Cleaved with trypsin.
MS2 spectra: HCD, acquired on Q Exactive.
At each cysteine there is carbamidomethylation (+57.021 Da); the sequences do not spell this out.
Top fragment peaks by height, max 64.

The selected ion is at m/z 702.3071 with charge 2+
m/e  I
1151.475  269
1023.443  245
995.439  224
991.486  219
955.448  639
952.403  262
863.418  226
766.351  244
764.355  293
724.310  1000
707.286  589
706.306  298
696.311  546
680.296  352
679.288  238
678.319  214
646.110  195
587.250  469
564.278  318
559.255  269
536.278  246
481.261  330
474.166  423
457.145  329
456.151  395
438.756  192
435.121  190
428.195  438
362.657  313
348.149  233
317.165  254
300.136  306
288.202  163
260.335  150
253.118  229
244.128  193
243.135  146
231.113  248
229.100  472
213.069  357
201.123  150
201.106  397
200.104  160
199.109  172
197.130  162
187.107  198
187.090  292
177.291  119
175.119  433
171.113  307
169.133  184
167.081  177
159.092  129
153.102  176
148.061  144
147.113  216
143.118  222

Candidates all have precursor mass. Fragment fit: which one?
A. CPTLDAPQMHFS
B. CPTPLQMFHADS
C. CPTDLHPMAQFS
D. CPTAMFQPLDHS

It is C, CPTDLHPMAQFS. The b and y ions that match come to 3 for A, 1 for B, 7 for C and 0 for D.

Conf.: 99%
Fragment assignments: y(2) at 253.118, b(4) at 474.166, b(5) at 587.250, b(6) at 724.310, b(6)++ at 362.657, b(8) at 952.403, b(9) at 1023.443, b(4)-H2O at 456.151, b(6)-H2O at 706.306, a(5) at 559.255, a(6) at 696.311, a(9) at 995.439, internal-PMA at 300.136, internal-PMAQ at 428.195, internal-PTDLH at 564.278